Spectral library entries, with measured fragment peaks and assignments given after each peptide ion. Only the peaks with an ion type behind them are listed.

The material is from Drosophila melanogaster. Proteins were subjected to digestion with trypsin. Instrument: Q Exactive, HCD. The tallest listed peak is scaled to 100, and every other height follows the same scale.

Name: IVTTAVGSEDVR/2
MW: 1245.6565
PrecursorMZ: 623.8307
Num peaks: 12
175.120 25 y1
185.165 100 a2
201.123 21 int. VT
213.160 61 b2
274.187 93 y2
314.207 11 b3
605.286 13 y5
662.310 75 y6
761.378 59 y7
832.415 45 y8
933.463 32 y9
1034.511 77 y10
Confidence in the match: 90%

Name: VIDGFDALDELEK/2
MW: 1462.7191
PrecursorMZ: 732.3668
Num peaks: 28
120.081 26 immonium F
129.102 9 y1-H2O
130.086 4 y1-NH3
147.113 8 y1
185.165 100 a2
213.160 22 b2
229.118 7 int. ID
245.077 4 int. DE
258.145 5 y2-H2O
276.155 6 y2
286.139 4 int. IDG
320.124 10 int. DGF
328.186 6 b3
358.160 6 int. LDE
385.210 4 b4
389.239 10 y3
429.198 3 int. ALDE
435.150 6 int. DGFD
500.270 4 y4-H2O
518.281 12 y4
633.308 17 y5
746.391 10 y6
817.430 17 y7
932.456 20 y8
1079.521 5 y9
1136.548 14 y10
1233.559 3 y11-H2O
1251.574 35 y11
Confidence in the match: 99%

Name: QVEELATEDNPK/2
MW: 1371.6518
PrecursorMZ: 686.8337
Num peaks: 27
101.071 22 a1
102.055 45 immonium E
129.102 45 y1-H2O
130.086 14 y1-NH3
147.113 29 y1
200.139 100 a2
210.123 33 b2-H2O
211.108 31 b2-NH3
226.155 17 y2-H2O
228.134 33 b2
241.082 20 int. EE-H2O
244.166 74 y2
259.092 57 int. EE
339.167 27 b3-H2O
340.150 37 b3-NH3
357.174 13 b3
358.208 22 y3
468.209 25 b4-H2O
469.195 29 b4-NH3
473.236 28 y4
602.274 26 y5
677.826 39 p-H2O^2
703.327 58 y6
774.362 77 y7
887.442 41 y8
1016.488 30 y9
1145.529 46 y10
Confidence in the match: 99%

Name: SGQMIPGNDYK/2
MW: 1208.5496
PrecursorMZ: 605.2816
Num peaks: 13
101.071 48 immonium Q
129.102 52 y1-H2O
130.087 16 y1-NH3
136.076 33 immonium Y
145.061 13 b2
147.113 35 y1
273.119 62 b3
310.175 13 y2
384.151 33 int. PGND
404.159 15 b4
596.266 12 y5
693.320 100 y6
806.407 12 y7
Confidence in the match: 99%